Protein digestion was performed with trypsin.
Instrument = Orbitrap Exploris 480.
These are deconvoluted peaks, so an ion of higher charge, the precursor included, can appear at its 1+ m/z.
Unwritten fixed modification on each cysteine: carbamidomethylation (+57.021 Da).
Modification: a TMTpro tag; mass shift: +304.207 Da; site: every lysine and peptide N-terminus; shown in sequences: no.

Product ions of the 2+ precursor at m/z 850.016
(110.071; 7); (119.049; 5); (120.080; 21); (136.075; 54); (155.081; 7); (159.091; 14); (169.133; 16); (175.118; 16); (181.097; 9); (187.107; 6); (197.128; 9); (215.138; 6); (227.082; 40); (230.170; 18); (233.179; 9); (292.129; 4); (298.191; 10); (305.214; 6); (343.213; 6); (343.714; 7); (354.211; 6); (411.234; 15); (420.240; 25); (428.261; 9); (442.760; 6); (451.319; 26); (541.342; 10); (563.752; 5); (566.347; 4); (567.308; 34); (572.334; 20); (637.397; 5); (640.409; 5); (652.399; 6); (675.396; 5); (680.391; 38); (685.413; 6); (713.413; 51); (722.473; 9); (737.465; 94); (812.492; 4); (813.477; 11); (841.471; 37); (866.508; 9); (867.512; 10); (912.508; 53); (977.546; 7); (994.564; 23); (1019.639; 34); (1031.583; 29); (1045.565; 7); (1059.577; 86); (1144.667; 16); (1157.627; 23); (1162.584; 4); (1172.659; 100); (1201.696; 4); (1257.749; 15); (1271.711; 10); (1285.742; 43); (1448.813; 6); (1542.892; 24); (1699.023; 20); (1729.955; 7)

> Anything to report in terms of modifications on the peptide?
No, there is none to report.

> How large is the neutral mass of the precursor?
Evaluating 2 × (m/z − 1.00728) gives 1698.017 Da.

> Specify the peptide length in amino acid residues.
A total of 10 residues.

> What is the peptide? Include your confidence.
DFLPSIGTLK
Confidence: 95%
Lower-ranked matches: none

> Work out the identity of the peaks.
680.391 b3; 567.308 b2; 1019.639 y7; 451.319 y1; 420.240 b1; 120.080 immonium F; 1699.023 precursor; 722.473 y4; 305.214 tag ion; 652.399 a3

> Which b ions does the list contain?
b1, b2 and b3.